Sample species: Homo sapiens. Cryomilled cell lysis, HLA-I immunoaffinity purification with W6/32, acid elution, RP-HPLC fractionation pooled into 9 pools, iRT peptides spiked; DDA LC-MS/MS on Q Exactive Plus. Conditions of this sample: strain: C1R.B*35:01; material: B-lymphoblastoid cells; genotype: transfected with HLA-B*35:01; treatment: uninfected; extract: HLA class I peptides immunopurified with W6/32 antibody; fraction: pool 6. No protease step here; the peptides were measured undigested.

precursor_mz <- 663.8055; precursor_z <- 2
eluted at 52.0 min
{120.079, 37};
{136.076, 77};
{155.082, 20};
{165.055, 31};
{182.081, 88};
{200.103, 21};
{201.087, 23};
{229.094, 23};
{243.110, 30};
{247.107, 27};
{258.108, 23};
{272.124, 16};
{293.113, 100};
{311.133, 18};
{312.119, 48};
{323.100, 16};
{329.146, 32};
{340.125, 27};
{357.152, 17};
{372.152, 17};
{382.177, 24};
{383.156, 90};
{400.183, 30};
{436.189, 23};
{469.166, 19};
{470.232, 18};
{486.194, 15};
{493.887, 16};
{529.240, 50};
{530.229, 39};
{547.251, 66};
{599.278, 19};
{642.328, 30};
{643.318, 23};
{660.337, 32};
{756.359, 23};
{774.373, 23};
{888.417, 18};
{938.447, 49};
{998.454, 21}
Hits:
* QAEAFLNNQEY (99%)
PTMs: none | Chemical formula: C58H83N15O21 | Precursor error: +5.8 ppm | Share of listed intensity explained: 80% | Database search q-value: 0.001 | Source protein: Spectrin beta chain, non-erythrocytic 1 (SPTBN1, Q01082) | Residues: 1180-1190 | Species: Homo sapiens | Precursor neutral mass: 1325.596 Da | Order not fixed by the main ion series: Q1-A2, Q9-E10
Fragment annotation:
| m/z | ion |
|---|---|
| 293.113 | y2-H2O |
| 383.156 | b4-NH3 |
| 182.081 | y1 |
| 136.076 | immonium Y |
| 547.251 | b5 |
| 529.240 | b5-H2O |
| 312.119 | b3-NH3 |
| 530.229 | b5-NH3 |
| 120.079 | immonium F |
| 660.337 | b6 |
| 329.146 | b3 |
| 400.183 | b4 |
| 642.328 | b6-H2O |
| 243.110 | int NQ |
| 382.177 | b4-H2O |
| 774.373 | b7 |
| 756.359 | b7-H2O |
| 201.087 | int AE |
| 229.094 | int NN |
| 258.108 | int QE |
| 200.103 | b2 |
| 998.454 | y8 |
| 311.133 | b3-H2O |
| 470.232 | int LNNQ |
| 888.417 | b8 |
| 357.152 | int NNQ |
| 372.152 | int NQE |
| 272.124 | int AEA |
| 486.194 | int NNQE |